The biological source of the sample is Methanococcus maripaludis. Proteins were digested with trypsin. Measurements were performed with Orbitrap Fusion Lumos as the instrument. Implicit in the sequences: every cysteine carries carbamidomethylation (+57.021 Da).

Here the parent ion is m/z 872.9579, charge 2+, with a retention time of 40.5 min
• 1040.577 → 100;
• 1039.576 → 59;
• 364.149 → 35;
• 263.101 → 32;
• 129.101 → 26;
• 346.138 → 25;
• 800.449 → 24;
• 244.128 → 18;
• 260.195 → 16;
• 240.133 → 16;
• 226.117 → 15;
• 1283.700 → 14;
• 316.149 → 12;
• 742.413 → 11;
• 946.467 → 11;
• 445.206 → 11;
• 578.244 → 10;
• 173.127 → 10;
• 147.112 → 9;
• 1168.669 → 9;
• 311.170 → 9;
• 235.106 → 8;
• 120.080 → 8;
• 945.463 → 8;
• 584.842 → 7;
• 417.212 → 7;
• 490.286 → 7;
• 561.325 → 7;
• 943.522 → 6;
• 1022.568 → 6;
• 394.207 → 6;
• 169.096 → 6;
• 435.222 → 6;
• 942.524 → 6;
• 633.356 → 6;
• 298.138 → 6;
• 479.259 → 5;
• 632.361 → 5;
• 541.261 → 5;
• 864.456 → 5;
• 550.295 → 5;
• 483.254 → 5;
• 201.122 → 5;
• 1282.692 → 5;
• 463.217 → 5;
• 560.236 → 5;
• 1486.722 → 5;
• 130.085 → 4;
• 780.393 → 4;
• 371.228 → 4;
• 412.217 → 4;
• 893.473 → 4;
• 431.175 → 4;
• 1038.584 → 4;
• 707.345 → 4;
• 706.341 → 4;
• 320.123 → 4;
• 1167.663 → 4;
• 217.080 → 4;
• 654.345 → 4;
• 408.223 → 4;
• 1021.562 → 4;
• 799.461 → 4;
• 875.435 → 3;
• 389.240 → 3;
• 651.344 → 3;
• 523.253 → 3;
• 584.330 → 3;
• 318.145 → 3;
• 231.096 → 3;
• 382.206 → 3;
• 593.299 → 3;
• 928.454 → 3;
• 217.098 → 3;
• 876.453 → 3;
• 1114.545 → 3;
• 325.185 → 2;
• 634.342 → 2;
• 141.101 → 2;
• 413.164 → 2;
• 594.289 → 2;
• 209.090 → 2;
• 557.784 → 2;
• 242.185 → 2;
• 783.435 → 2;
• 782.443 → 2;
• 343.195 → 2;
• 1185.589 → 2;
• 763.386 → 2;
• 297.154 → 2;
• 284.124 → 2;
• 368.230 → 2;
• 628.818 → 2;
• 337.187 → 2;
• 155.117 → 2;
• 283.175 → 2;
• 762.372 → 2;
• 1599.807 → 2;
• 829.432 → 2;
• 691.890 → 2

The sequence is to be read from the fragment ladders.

The neutral mass calculated from the precursor m/z 872.9579 and charge 2+ is 1743.901 Da.

y ladder as read from the C-terminus, with water plus a proton (19.018) as the base:
y1 147.112: +128.094 = K
y2 260.195: +113.083 = L/I
y3 389.240: +129.045 = tentatively E
y4 490.286: +101.046 = T
y5 561.325: +71.039 = A
y6 632.361: +71.036 = A
y8 800.449: +168.088 = possibly A + P (order not shown)
y10 942.524: +142.075 = tentatively A + A
y11 1039.576: +97.052 = P
y12 1167.663: +128.087 = K
y13 1282.692: +115.029 = D
Delta (MH+ - last y): 462.22 = a gap, not read here

The b-ion series, read from the N-terminus, with a start of 1.007 (one proton):
b2 263.101: +262.094 = possibly D + F, or M + M (order not shown)
b3 364.149: +101.048 = T
b4 463.217: +99.068 = V
b5 578.244: +115.027 = D
b6 706.341: +128.097 = K
b(n) 945.463: +239.122 = a gap, not read here

The steps fix <262.094>TVDKP<142.075><168.088>AAT<129.045>LK, where a mass stands for residues that they leave open. Mass does not tell L from I, so L stands for either.

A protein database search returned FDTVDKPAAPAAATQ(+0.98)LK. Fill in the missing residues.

The gap of 262.094 is FD, calculated 262.095.
The gap of 142.075 is AA, calculated 142.074.
The gap of 168.088 is PA, calculated 168.090.
The gap of 129.045 is Q(+0.98), calculated 129.043.
Total: 1743.904 Da calculated, 1743.901 Da from the precursor.

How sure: 99%
Ions assigned:
120.080: Imm-F
129.101: y1-H2O
130.085: y1-NH3
141.101: int(PA-CO)
147.112: y1
169.096: int(PA)
173.127: int(TV-CO)
201.122: int(TV)
217.080: int(DT)
231.096: int(TQ(+0.98))
235.106: a2
240.133: int(PAA)
242.185: y2-H2O
244.128: int(DK)
260.195: y2
263.101: b2
298.138: int(DTV-H2O)
311.170: int(AAPA)
316.149: int(DTV)
337.187: int(PAAP)
343.195: int(VDK)
346.138: b3-H2O
364.149: b3
368.230: int(KPAA)
371.228: y3-H2O
389.240: y3
408.223: int(PAAPA)
412.217: int(DKPA)
431.175: int(DTVD)
435.222: a4
445.206: b4-H2O
463.217: b4
479.259: int(PAAPAA)
490.286: y4
541.261: int(PAAATQ(+0.98))
560.236: b5-H2O
561.325: y5
578.244: b5
584.330: y12^2+
632.361: y6
706.341: b6
782.443: y8-H2O
800.449: y8
942.524: y10
943.522: y10 isotope
945.463: b9
1021.562: y11-H2O
1039.576: y11
1167.663: y12
1282.692: y13